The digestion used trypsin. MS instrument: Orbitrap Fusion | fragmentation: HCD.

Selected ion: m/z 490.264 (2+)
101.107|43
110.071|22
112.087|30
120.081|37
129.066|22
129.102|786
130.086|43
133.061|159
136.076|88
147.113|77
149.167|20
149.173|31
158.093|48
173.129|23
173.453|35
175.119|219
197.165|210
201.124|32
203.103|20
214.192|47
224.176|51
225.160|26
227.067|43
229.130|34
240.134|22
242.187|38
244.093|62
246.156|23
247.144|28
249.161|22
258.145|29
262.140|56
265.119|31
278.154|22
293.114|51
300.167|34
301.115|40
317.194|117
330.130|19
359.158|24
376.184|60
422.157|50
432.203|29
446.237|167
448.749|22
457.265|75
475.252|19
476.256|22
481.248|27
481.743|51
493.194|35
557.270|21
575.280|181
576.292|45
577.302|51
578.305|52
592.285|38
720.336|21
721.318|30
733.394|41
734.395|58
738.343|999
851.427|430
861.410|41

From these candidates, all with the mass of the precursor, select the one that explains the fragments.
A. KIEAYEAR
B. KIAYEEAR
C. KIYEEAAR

C

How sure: near certain, 99%
Annotation: {"175.119": "y1+", "246.156": "y2+", "317.194": "y3+", "446.237": "y4+", "575.280": "y5+", "738.343": "y6+", "851.427": "y7+", "242.187": "b2+", "158.093": "y1-NH3+", "229.130": "y2-NH3+", "300.167": "y3-NH3+", "557.270": "y5-H2O+", "720.336": "y6-H2O+", "721.318": "y6-NH3+", "224.176": "b2-H2O+", "225.160": "b2-NH3+", "101.107": "a1+", "214.192": "a2+", "265.119": "int YE-CO", "293.114": "int YE", "330.130": "int EEA", "422.157": "int YEE", "493.194": "int YEEA", "112.087": "immonium R-NH3", "136.076": "immonium Y"}